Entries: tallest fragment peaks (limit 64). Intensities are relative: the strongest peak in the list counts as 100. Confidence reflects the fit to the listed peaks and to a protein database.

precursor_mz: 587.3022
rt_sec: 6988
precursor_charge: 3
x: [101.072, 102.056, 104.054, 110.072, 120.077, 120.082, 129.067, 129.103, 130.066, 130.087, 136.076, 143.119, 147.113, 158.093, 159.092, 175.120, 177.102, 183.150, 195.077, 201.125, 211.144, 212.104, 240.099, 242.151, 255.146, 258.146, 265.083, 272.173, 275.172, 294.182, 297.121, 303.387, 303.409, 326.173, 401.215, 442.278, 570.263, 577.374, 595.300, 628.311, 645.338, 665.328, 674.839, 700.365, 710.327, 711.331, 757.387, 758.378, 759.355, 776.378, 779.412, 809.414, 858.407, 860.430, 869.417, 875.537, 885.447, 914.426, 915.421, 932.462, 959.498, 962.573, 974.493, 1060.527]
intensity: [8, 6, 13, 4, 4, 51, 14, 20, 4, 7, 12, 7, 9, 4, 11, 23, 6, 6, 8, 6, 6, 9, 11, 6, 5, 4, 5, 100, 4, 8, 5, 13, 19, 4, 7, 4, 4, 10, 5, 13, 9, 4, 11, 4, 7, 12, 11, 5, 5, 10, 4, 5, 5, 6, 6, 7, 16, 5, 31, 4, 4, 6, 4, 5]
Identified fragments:
* 175.120 = y1 +R
* 272.173 = y2 +P
* 700.365 = y6
* 757.387 = y7 +G
* 885.447 = y9 +GA
* 242.151 = b2 +QL
* 645.338 = b6
* 776.378 = b7 +M
* 932.462 = b9 +VG
* 1060.527 = b11 +AG
* 158.093 = y1-NH3
* 255.146 = y2-NH3
* 628.311 = b6-NH3
* 759.355 = b7-NH3
* 101.072 = a1
* 129.067 = int. GA
* 102.056 = imm E
* 104.054 = imm M
* 120.082 = imm F
Suggested sequence: QLFANAMVGAGLAEDPR (near certain)
Chemical formula: C76H122N22O24S; Calculated monoisotopic mass: 1758.8723 Da; Mass error: +7.1 ppm; Share of listed intensity explained: 47%; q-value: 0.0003; Source protein: Heat shock protein 75 kDa, mitochondrial (Trap1, A1Z6L9); Location: 658-674; Protein's organism: Drosophila melanogaster; Order taken from the database: Q1-L2, F3-A6, L12-D15

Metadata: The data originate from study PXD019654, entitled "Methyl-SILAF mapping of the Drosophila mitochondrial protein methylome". Taxonomy: Drosophila melanogaster. Enzyme: trypsin. Peptide fragmentation: HCD.